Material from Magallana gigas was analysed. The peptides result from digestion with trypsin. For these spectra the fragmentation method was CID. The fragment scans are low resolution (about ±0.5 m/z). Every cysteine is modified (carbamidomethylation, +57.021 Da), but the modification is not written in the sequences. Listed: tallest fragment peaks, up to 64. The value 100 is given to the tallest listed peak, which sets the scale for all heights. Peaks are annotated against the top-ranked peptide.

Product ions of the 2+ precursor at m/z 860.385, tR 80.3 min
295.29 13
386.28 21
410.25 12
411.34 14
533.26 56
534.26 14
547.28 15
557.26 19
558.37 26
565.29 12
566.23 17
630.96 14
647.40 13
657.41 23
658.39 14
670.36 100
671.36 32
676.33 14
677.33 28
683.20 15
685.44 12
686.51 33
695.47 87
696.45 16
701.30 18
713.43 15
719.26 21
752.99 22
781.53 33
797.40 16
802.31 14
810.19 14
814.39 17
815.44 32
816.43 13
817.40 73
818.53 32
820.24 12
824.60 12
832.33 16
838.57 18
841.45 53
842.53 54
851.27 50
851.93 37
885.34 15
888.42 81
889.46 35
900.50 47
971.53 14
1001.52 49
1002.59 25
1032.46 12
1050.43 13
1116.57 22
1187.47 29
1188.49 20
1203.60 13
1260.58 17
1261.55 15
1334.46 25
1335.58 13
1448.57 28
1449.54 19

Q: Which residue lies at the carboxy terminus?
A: Residue: arginine (R).

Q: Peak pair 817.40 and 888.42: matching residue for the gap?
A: Gap 71.02: alanine (A), residue mass 71.04.

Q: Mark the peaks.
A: y_3 (386.28); y_4 (533.26); y_5 (670.36); y_6 (817.40); y_7 (888.42); y_8 (1001.52); y_9 (1116.57); y_10 (1203.60); y_11 (1260.58); y_11 2+ (630.96); y_12 2+ (695.47); y_13 2+ (752.99); y_14 2+ (781.53); b_8 (719.26); b_9 (832.33); b_11 (1050.43); b_12 (1187.47); b_13 (1334.46); b_14 (1448.57); b_8-H2O (701.30); b_9-H2O (814.39); b_10-H2O (885.34); b_11-H2O (1032.46); p-H2O 2+ (851.27); y_4 iso1 (534.26); y_5 iso1 (671.36); y_6 iso1 (818.53); y_7 iso1 (889.46); y_8 iso1 (1002.59); b_12 iso1 (1188.49); y_11 iso1 (1261.55); b_13 iso1 (1335.58); b_14 iso1 (1449.54)

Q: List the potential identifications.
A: TGGDEGSDIAFHFNPR
Posterior probability: 90%

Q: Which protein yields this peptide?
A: Galectin domain-containing protein (A0A8W8I6M7), residues 457 to 472; the same sequence is also encoded elsewhere (other genes: 3).

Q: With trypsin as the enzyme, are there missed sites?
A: Zero.

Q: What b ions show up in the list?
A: b8, b9, b11, b12, b13 and b14.

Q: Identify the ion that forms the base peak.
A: The peak at m/z 670.36 belongs to y_5, i.e. the last 5 residues (HFNPR), charge 1+.